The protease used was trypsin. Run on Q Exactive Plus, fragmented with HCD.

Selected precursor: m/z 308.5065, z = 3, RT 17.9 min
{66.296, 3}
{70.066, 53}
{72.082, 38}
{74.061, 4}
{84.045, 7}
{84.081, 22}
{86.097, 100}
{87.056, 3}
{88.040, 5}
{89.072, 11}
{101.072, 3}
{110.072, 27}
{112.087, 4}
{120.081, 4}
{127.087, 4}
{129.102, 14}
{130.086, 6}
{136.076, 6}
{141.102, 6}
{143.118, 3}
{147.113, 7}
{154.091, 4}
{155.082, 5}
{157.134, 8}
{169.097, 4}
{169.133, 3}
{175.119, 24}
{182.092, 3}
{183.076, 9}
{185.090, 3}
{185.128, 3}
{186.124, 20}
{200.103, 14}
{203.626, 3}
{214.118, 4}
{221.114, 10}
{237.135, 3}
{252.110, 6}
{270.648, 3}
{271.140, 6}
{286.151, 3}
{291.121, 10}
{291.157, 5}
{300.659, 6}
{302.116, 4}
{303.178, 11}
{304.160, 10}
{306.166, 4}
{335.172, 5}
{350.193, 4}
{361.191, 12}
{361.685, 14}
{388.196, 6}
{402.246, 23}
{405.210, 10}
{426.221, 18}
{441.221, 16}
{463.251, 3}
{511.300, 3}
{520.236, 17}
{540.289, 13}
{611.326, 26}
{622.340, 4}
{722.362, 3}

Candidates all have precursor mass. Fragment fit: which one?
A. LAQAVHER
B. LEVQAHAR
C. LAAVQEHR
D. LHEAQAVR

(A)
Match counts for b and y ions: 9 for A, 1 for B, 4 for C and 1 for D.

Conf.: 0.99
Marked peaks: y1 175.119, y2 304.160, y3 441.221, y3++ 221.114, y4 540.289, y4++ 270.648, y5 611.326, y5++ 306.166, b2 185.128, y2-H2O 286.151, y6-NH3 722.362, y6-H2O++ 361.191, y6-NH3++ 361.685, a2 157.134, internal AQ 200.103, internal VH 237.135, internal AQA 271.140, V immonium 72.082, E-H2O immonium 84.045, L/I immonium 86.097, Q immonium 101.072, H immonium 110.072, R-NH3 immonium 112.087